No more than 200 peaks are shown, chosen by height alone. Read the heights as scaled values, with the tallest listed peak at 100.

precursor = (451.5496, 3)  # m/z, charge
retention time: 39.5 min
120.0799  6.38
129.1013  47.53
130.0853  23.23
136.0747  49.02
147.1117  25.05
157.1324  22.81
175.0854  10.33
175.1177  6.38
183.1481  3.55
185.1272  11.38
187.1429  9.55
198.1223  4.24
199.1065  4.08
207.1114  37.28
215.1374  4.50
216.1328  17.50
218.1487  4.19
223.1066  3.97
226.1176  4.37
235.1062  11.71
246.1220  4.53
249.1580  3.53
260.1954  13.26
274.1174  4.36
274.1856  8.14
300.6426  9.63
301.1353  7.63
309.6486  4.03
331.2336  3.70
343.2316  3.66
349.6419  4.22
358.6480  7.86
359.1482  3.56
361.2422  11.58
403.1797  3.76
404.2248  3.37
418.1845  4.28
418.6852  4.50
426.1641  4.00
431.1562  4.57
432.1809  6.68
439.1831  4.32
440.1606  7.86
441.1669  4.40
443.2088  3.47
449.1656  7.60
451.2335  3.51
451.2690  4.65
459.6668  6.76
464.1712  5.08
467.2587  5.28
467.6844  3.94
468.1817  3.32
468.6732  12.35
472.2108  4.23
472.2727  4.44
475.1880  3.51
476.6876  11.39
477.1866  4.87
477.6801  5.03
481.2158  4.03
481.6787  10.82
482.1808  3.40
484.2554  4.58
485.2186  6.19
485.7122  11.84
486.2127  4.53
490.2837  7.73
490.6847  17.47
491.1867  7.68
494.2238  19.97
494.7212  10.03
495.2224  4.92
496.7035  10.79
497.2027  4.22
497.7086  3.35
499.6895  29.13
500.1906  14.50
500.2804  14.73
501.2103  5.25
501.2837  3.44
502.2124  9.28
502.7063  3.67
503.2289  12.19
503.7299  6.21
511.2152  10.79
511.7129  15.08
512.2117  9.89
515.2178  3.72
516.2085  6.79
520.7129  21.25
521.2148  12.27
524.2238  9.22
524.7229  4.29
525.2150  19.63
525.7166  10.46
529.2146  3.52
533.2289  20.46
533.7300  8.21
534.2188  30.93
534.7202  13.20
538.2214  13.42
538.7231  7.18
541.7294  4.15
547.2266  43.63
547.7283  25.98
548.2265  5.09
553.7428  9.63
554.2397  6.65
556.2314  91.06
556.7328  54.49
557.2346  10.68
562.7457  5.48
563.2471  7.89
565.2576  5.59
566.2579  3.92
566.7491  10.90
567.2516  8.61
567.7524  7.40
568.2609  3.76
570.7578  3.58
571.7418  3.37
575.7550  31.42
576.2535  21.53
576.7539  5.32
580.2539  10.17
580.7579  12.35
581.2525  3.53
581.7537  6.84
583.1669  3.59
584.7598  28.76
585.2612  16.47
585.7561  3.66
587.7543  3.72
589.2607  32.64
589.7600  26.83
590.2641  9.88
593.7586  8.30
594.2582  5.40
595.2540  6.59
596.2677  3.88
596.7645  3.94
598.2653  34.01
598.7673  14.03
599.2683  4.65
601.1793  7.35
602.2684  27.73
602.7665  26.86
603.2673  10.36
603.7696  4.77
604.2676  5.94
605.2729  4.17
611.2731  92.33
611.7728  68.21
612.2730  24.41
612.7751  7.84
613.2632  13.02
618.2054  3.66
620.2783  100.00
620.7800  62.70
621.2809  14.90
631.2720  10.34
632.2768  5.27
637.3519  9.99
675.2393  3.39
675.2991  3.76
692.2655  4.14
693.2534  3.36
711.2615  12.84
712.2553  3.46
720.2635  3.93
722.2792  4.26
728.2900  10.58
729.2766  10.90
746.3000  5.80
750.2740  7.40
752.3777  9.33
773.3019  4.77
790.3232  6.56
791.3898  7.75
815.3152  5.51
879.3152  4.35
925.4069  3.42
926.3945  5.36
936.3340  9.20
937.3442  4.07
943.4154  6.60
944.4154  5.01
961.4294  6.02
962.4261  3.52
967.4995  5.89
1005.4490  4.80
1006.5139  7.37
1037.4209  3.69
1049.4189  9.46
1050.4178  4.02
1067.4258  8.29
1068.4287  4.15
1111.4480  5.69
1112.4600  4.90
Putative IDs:
* IAYSKDFETLK, carrying a calcium ion in place of two protons (+37.947 Da) at an undetermined site	0.90
Precursor neutral mass: 1351.627 Da
Labelled peaks: 120.0799 immonium F, 129.1013 y1-H2O, 130.0853 y1-NH3, 136.0747 immonium Y, 147.1117 y1, 157.1324 a2, 185.1272 b2, 260.1954 y2, 343.2316 y3-H2O, 349.6419 b6-H2O++, 358.6480 b6++, 359.1482 b6++ M+1, 361.2422 y3, 432.1809 b7++, 472.2727 y4-H2O, 490.2837 y4, 494.2238 y8-H2O++, 494.7212 y8-H2O++ M+1, 495.2224 y8-H2O++ M+2, 496.7035 b8++, 497.2027 b8++ M+1, 497.7086 b8++ M+2, 503.2289 y8++, 503.7299 y8++ M+1, 538.2214 b9-H2O++, 538.7231 b9-H2O++ M+1, 547.2266 b9++, 547.7283 b9++ M+1, 548.2265 b9++ M+2, 575.7550 y9-H2O++, 576.2535 y9-H2O++ M+1, 576.7539 y9-H2O++ M+2, 584.7598 y9++, 585.2612 y9++ M+1, 595.2540 b10-NH3++, 611.2731 y10-H2O++, 611.7728 y10-H2O++ M+1, 612.2730 y10-H2O++ M+2, 612.7751 y10-H2O++ M+3, 620.2783 y10++, 620.7800 y10++ M+1, 621.2809 y10++ M+2, 637.3519 y5, 773.3019 y6-NH3, 790.3232 y6, 1005.4490 y8

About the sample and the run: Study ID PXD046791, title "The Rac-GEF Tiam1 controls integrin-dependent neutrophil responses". The sample was prepared from Mus musculus. Experimental condition: material: neutrophils; treatment: fMLP; bait GST-Rac1-G15A; extract: GST-Rac1-G15A pull-down, high-pH reversed-phase fractions. Proteolysis was carried out with trypsin. Run on Orbitrap Fusion Lumos, fragmented with HCD.